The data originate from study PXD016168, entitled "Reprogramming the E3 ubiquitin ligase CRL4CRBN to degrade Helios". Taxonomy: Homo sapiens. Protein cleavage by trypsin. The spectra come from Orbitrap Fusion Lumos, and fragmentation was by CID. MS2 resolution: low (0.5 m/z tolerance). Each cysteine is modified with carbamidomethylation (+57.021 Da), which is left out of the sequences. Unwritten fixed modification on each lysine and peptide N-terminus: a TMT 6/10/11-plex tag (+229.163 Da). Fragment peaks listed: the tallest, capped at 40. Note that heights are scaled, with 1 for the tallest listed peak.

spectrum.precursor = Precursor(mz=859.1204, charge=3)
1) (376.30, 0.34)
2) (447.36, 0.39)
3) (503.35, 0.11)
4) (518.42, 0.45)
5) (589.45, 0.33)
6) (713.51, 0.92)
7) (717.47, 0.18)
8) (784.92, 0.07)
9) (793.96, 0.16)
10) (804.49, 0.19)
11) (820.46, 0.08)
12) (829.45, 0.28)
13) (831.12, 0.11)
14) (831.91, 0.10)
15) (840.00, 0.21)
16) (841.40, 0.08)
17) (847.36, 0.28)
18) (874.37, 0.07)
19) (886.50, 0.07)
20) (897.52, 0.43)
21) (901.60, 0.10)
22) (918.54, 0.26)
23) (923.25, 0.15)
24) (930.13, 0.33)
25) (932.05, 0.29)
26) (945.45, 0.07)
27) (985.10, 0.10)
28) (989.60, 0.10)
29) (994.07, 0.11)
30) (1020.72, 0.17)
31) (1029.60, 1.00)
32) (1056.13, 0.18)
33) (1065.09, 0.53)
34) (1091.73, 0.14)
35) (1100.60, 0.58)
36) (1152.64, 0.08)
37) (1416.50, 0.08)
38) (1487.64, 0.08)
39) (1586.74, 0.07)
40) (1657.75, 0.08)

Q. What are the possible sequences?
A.
* VSSPLPSPSAM[Oxidation]TDAANSQAAAK (0.99)

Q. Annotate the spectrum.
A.
376.30: y1
447.36: y2
503.35: b3
518.42: y3
589.45: y4
713.51: b5
717.47: y5
784.92: b14-H2O^2
793.96: b14^2
804.49: y6
820.46: b15-H2O^2
829.45: b15^2
831.12: y15-H2O^2
840.00: y15^2
874.37: y16-H2O^2
886.50: b16^2
897.52: b7
901.60: y7-NH3
918.54: y7
923.25: y17-H2O^2
930.13: b17^2
932.05: y17^2
985.10: b18-H2O^2
989.60: y8
994.07: b18^2
1020.72: b19-H2O^2
1029.60: b19^2
1056.13: b20-H2O^2
1065.09: b20^2
1091.73: b21-H2O^2
1100.60: b21^2
1152.64: b10
1586.74: b14
1657.75: b15

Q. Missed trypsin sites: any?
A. None were missed.